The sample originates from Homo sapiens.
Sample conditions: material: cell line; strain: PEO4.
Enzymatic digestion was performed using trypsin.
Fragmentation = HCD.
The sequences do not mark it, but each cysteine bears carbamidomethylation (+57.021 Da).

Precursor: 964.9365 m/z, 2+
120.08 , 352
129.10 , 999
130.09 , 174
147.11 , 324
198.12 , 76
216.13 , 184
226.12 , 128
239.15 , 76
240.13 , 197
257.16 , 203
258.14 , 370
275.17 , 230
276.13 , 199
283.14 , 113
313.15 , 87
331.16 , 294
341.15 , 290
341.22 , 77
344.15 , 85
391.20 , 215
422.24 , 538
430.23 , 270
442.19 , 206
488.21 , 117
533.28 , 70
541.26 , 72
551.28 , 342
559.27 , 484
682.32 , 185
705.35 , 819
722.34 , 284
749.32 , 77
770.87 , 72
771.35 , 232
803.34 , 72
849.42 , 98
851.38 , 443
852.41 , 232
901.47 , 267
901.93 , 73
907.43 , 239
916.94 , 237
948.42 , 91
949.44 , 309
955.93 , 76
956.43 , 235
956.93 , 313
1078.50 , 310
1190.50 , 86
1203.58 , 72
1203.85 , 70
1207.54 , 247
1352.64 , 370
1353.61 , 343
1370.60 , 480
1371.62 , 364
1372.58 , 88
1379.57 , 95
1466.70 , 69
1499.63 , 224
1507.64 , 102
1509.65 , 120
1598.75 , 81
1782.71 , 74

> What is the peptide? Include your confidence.
KSDVEYENGPQMEFQK - very strong, 99%

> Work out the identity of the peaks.
120.08 (Imm-F), 129.10 (y1-H2O), 130.09 (y1-NH3), 147.11 (y1), 198.12 (b2-H2O), 216.13 (b2), 226.12 (PQ internal), 257.16 (y2-H2O), 258.14 (y2-NH3), 275.17 (y2), 276.13 (FQ internal), 283.14 (GPQ internal), 313.15 (b3-H2O), 331.16 (b3), 344.15 (DVE internal), 422.24 (y3), 430.23 (b4), 533.28 (y4-H2O), 541.26 (b5-H2O), 551.28 (y4), 559.27 (b5), 682.32 (y5), 722.34 (b6), 851.38 (b7), 907.43 (y7), 955.93 (parent-H2O++), 956.43 (parent-NH3++), 956.93 (parent-NH3++ iso1), 1078.50 (y9), 1190.50 (y10-NH3), 1207.54 (y10), 1370.60 (y11), 1499.63 (y12), 1507.64 (b13)

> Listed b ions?
b2, b3, b4, b5, b6, b7 and b13.

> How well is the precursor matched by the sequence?
The error is -1.9 ppm, given a calculated m/z of 964.9384.

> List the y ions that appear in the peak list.
y1, y2, y3, y4, y5, y7, y9, y10, y11 and y12.

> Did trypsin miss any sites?
1, C-terminal to K1.